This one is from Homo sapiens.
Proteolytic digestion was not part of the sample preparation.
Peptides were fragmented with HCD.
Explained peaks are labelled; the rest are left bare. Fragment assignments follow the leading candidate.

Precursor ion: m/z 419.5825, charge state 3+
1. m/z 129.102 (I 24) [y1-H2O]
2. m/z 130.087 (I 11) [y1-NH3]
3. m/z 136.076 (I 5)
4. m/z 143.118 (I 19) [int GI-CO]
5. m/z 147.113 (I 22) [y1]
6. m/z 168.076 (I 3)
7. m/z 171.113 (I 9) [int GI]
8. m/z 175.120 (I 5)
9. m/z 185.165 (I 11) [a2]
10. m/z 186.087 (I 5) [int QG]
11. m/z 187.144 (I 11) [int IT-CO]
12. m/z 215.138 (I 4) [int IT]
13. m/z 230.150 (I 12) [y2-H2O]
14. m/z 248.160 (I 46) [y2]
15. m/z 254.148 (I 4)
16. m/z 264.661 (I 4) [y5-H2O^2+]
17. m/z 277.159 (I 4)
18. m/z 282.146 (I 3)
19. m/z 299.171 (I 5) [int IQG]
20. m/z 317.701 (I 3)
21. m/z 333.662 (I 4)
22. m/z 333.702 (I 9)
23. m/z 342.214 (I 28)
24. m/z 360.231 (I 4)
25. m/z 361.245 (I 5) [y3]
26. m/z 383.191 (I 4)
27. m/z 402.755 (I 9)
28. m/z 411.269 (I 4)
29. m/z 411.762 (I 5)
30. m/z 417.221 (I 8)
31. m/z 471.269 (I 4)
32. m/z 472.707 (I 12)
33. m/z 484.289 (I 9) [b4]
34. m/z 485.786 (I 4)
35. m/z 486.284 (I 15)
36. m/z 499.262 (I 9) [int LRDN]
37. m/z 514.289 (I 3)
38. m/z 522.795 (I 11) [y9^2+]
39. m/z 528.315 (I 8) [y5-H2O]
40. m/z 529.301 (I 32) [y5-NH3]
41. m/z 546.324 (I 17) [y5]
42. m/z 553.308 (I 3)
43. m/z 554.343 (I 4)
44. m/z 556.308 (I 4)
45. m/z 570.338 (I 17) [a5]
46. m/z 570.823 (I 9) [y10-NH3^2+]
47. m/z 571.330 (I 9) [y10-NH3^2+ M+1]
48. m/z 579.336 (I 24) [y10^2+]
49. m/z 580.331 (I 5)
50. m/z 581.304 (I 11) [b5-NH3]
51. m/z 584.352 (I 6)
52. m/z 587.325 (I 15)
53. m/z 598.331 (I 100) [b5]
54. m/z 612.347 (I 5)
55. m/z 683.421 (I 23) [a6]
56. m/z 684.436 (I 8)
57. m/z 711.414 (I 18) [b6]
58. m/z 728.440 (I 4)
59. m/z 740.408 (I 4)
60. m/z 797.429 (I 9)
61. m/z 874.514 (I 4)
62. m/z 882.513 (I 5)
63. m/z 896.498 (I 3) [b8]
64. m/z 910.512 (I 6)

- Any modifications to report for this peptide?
  No modification to report.

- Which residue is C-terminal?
  That is lysine (K).

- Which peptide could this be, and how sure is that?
  1. VLRDNIQGITK, 0.99